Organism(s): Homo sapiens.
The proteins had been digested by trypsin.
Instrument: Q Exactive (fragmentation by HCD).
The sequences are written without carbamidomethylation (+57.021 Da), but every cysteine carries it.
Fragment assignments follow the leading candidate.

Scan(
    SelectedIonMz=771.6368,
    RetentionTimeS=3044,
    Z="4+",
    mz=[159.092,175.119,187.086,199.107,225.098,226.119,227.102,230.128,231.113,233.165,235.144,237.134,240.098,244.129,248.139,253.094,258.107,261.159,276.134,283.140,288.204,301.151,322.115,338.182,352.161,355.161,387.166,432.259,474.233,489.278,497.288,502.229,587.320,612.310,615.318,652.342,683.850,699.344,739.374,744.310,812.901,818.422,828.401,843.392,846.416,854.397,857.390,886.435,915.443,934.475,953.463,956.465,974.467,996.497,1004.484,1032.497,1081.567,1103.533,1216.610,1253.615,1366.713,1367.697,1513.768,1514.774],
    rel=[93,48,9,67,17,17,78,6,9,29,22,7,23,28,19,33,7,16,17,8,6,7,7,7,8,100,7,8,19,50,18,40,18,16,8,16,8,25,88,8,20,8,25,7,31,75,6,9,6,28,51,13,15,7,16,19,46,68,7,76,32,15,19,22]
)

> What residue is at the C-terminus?
Arginine, written R.

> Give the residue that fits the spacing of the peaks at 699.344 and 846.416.
It works out to 147.072, which fits phenylalanine (F) (residue mass 147.068).

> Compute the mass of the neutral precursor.
3082.518 Da, the result of (m/z minus 1.00728) times 4.

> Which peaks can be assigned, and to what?
y1 +R = 175.119; y2 +L = 288.204; y4 +GS = 432.259; y5 +G = 489.278; y6 +Y = 652.342; y7 +S = 739.374; y8 +D = 854.397; y9 +V = 953.463; y10 +K = 1081.567; y12 +GN(+0.98) = 1253.615; y13 +L = 1366.713; y13 2+ = 683.850; y14 +F = 1513.768; y17 2+ +PEQ = 934.475; b2 +FL = 261.159; b4 +VH = 497.288; b5 +D = 612.310; b6 +S = 699.344; b7 +F = 846.416; b8 +W = 1032.497; b9 +A = 1103.533; b10 +L = 1216.610; y15-NH3 2+ = 812.901; b7-H2O = 828.401; a2 = 233.165; a7 = 818.422; int. PE-CO = 199.107; int. HD-CO = 225.098; int. PE = 227.102; int. VH = 237.134; int. EQ-H2O = 240.098; int. N(+0.98)K = 244.129; int. QF-CO = 248.139; int. HD = 253.094; int. EQ = 258.107; int. QF = 276.134; int. GN(+0.98)K = 301.151; int. VHD = 352.161; int. PEQ = 355.161; int. PEQF = 502.229; int. PEQFL = 615.318; immonium W = 159.092; y14 13C = 1514.774

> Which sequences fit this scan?
FLVHDSFWALPEQFLGN(+0.98)KVDSYGGSLR, probability 0.95

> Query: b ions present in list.
b2, b4, b5, b6, b7, b8, b9 and b10.

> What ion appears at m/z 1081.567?
m/z: 1081.567 | Ion: y10 | Description: the last 10 residues (KVDSYGGSLR), charge 1+